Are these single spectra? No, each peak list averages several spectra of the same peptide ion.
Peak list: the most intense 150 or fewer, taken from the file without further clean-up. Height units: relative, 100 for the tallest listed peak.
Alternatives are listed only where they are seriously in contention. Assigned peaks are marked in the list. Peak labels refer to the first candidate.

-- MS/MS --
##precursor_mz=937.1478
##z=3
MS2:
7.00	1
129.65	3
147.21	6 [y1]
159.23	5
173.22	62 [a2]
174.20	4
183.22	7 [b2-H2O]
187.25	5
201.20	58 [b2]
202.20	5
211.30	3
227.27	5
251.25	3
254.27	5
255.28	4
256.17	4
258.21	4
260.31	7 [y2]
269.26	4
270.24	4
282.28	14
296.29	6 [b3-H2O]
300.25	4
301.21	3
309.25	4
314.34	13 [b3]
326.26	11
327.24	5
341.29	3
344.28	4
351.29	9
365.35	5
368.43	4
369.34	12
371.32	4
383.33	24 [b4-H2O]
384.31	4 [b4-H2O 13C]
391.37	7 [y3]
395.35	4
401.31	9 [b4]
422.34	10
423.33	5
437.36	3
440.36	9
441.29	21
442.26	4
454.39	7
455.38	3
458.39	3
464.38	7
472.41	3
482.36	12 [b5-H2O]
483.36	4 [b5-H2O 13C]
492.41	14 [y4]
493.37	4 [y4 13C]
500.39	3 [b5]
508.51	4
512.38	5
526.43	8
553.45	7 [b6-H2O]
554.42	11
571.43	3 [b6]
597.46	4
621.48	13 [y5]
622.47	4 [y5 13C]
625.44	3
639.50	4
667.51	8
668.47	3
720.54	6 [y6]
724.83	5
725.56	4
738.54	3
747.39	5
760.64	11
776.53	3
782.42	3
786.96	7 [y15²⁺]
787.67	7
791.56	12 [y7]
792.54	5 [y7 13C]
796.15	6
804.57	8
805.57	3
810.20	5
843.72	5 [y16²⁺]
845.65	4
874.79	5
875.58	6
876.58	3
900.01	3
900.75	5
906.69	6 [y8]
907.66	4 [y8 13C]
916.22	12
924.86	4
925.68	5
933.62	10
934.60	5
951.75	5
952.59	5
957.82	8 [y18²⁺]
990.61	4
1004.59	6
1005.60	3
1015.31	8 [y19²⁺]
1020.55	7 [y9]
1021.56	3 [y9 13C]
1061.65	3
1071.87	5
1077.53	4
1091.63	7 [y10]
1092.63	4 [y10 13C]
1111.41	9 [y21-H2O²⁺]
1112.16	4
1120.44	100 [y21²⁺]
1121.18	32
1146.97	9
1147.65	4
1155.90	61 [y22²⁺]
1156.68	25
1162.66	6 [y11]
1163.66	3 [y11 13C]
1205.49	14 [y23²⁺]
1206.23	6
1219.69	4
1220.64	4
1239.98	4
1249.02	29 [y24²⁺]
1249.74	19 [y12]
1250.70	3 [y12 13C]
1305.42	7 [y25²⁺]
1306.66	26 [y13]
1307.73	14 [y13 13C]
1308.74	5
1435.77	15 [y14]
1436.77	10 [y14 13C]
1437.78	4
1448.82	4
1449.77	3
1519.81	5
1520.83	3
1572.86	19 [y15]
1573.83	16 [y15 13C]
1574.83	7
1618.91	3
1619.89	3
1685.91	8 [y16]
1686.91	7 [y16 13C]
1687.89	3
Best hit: SLLSVAPLDDILHEGSAANDAVETMIK (firm, 99%)
Formula: C121H201N31O43S
Monoisotopic mass: 2808.4215 Da
Matched intensity: 56%
Residues whose order the peaks leave open: S1-L2, P7-L8, D10-I11

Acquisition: The sample derives from Zea mays. Fragmented using HCD. The fragment scans are low resolution (about ±0.5 m/z).